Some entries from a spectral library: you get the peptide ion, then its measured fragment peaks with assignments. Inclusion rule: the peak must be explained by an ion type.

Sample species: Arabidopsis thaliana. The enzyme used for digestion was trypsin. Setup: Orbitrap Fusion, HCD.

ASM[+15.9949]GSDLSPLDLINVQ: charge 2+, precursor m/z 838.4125
• 130.05  38 y1-NH3
• 147.08  100 y1
• 186.12  25 internal NV-CO
• 214.12  16 internal NV
• 228.13  13 y2-H2O
• 229.12  12 y2-NH3
• 246.14  52 y2
• 326.17  45 internal PLD
• 341.22  8 internal LIN
• 360.19  13 y3
• 407.12  8 internal M[+15.9949]GSD
• 413.20  14 internal DLSP
• 439.26  33 internal PLDL
• 547.18  8 b6-H2O
• 552.34  16 internal PLDLI
• 565.19  12 b6
• 660.27  12 b7-H2O
• 666.38  19 internal PLDLIN
• 678.28  19 b7
• 701.31  10 b8-CH4SO
• 747.30  26 b8-H2O
• 765.31  28 b8
• 911.52  12 y8
• 975.45  8 b10
• 1090.48  39 b11
• 1185.54  14 b12-H2O
• 1203.56  19 b12
ID confidence: 0.99

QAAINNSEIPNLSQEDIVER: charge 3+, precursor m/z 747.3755
• 175.12  19 y1
• 184.11  14 internal PN-CO
• 200.10  12 b2
• 212.10  72 internal PN
• 229.09  10 internal NN
• 271.14  13 b3
• 304.16  11 y2
• 325.19  25 internal IPN
• 367.20  10 b4-NH3
• 403.23  13 y3
• 412.22  13 internal PNLS
• 516.32  28 y4
• 631.34  23 y5
• 641.33  10 y11-H2O^2
• 641.82  19 y11-NH3^2
• 650.33  53 y11^2
• 681.33  9 b7-H2O
• 682.32  13 b7-NH3
• 706.86  10 y12^2
• 760.38  35 y6
• 810.38  19 b8-H2O
• 811.37  29 b8-NH3
• 828.39  33 b8
• 871.41  12 y7-NH3
• 888.44  41 y7
• 923.46  16 b9-H2O
• 924.44  21 b9-NH3
• 941.47  19 b9
• 975.48  100 y8
• 1088.55  28 y9
• 1202.60  28 y10
• 1282.63  16 y11-NH3
• 1299.66  94 y11
ID confidence: 0.99

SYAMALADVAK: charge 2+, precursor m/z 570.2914
• 84.08  4 imm(K-NH3)
• 86.10  28 imm(L/I)
• 129.10  4 y1-H2O
• 136.08  23 imm(Y)
• 147.11  7 y1
• 175.09  5 internal AM-CO
• 203.09  5 internal AM
• 218.15  6 y2
• 223.11  100 a2
• 251.11  40 b2
• 274.13  7 internal AMA
• 317.22  7 y3
• 322.15  25 b3
• 371.20  4 internal ALAD
• 432.25  5 y4
• 503.29  8 y5
• 616.38  11 y6
• 687.41  17 y7
• 818.46  10 y8
• 889.49  11 y9
ID confidence: 0.99

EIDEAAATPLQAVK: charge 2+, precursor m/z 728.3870
• 102.05  9 a1
• 201.09  11 internal EA
• 215.14  75 a2
• 225.12  26 b2-H2O
• 243.13  13 b2
• 245.08  57 internal DE
• 246.18  13 y2
• 316.11  59 internal DEA
• 317.22  14 y3
• 339.20  26 internal PLQ
• 340.15  41 b3-H2O
• 358.16  10 b3
• 410.24  21 internal PLQA
• 428.25  12 y4-NH3
• 445.27  16 y4
• 469.20  15 b4-H2O
• 487.21  11 b4
• 509.31  16 internal PLQAV
• 540.23  15 b5-H2O
• 558.24  7 b5
• 655.41  100 y6
• 756.46  51 y7
• 809.49  12 y8-H2O
• 827.50  73 y8
• 898.53  90 y9
• 969.57  55 y10
• 1098.62  17 y11
• 1213.64  35 y12
ID confidence: 0.99

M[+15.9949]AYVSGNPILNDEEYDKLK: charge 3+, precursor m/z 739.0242
• 129.10  12 y1-H2O
• 136.08  58 imm(Y)
• 147.11  11 y1
• 183.15  42 internal PI-CO
• 191.08  79 a2
• 211.14  14 internal PI
• 219.08  79 b2
• 259.10  22 internal SGN
• 318.14  29 b3-CH4SO
• 382.14  100 b3
• 388.29  23 y3
• 453.22  16 a4
• 481.21  13 b4
• 666.38  16 y5
• 675.31  43 b7-CH4SO
• 795.42  16 y6
• 867.93  17 y15^2
• 868.43  31 y15^2 iso1
• 917.47  13 y16^2
• 917.97  21 y16^2 iso1
• 924.47  22 y7
• 1039.50  32 y8
• 1153.54  71 y9
• 1249.60  18 y10-NH3
• 1266.62  96 y10
• 1476.76  31 y12
• 1477.76  38 y12 iso1
ID confidence: 0.99